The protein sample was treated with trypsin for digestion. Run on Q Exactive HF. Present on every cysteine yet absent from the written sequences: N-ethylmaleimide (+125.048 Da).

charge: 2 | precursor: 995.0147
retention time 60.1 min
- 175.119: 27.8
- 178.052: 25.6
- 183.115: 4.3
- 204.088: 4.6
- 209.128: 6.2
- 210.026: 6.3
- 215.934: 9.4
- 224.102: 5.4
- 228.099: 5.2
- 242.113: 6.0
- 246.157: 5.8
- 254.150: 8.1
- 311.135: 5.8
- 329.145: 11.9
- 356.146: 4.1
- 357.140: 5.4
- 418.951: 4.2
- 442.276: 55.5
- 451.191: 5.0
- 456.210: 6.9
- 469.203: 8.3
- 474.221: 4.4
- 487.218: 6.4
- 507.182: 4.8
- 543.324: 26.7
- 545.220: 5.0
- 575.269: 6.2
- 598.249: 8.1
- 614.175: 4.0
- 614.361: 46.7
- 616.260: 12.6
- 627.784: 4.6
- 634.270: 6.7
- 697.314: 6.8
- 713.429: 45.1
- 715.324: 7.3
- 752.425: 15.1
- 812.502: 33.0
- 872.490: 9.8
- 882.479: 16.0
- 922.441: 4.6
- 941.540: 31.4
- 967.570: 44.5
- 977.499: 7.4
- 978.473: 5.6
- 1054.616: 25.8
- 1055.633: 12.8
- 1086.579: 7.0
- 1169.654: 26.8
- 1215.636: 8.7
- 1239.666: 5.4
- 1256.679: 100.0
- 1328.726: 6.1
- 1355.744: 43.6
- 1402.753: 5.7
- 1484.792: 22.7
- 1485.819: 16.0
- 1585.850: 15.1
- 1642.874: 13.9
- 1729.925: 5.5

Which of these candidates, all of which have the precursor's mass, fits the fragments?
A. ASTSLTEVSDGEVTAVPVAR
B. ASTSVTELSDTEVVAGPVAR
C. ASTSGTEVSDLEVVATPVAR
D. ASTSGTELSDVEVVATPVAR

The answer is C.

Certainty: 0.99
Annotation:
1256.68	y12
442.28	y4
614.36	y6
713.43	y7
1355.74	y13
812.50	y8
941.54	y9
175.12	y1
1169.65	y11
543.32	y5
1054.62	y10
1484.79	y14
1585.85	y15
1642.87	y16
616.26	b7-H2O
329.15	b4-H2O
715.32	b8-H2O
634.27	b7
487.22	b6-H2O
242.11	b3-H2O
246.16	y2
1729.93	y17
1239.67	y12-NH3